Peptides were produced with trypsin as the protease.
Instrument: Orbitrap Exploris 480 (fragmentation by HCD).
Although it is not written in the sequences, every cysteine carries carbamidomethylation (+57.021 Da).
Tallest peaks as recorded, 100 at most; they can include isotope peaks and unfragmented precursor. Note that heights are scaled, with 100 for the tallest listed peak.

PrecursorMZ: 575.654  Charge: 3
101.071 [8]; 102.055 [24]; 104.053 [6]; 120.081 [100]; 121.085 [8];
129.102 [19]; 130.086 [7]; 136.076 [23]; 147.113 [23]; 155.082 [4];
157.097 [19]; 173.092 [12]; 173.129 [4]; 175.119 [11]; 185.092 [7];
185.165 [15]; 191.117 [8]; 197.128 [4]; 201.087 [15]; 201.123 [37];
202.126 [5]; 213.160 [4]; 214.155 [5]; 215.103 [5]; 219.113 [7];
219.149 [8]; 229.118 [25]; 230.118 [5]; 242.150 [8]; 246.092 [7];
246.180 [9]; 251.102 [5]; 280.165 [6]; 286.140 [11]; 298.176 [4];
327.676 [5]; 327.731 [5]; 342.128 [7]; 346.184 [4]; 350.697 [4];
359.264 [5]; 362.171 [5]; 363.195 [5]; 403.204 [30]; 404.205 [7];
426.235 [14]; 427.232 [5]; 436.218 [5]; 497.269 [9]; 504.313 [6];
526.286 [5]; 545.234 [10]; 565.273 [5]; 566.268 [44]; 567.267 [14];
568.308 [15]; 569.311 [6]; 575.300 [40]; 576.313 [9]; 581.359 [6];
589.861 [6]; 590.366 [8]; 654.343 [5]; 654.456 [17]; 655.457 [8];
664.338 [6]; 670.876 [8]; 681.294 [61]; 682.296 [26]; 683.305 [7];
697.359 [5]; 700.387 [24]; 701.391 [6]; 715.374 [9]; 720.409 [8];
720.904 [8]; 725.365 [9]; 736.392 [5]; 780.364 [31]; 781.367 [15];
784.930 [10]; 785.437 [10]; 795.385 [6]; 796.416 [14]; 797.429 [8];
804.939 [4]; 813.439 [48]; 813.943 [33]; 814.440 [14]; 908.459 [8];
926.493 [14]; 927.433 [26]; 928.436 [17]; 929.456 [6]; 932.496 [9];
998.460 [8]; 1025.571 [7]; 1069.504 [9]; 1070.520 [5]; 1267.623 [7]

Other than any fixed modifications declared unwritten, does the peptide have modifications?
No reportable modification.

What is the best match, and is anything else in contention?
VGEVLRELEPEDLVK (confidence 0.99)

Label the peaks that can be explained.
813.439 (y14^2+), 813.943 (y14^2+ M+1), 700.387 (y6), 102.055 (immonium E), 147.113 (y1), 129.102 (a2), 157.097 (b2), 814.440 (y14^2+ M+2), 286.140 (b3), 785.437 (y13^2+ M+1), 784.930 (y13^2+), 246.180 (y2), 720.409 (y12^2+), 720.904 (y12^2+ M+1), 670.876 (y11^2+), 130.086 (y1-17), 1025.571 (b9), 701.391 (y6 M+1), 359.264 (y3), 350.697 (y6^2+)
Probably mixed in: VEPSLQAAFVDYGGNR (3+, m/z 574.95): 175.119 (y1), 229.118 (b2), 346.184 (y3), 403.204 (y4), 526.286 (b5), 566.268 (y5), 654.343 (b6), 681.294 (y6), 780.364 (y7), 796.416 (b8), 927.433 (y8), 1069.504 (y10)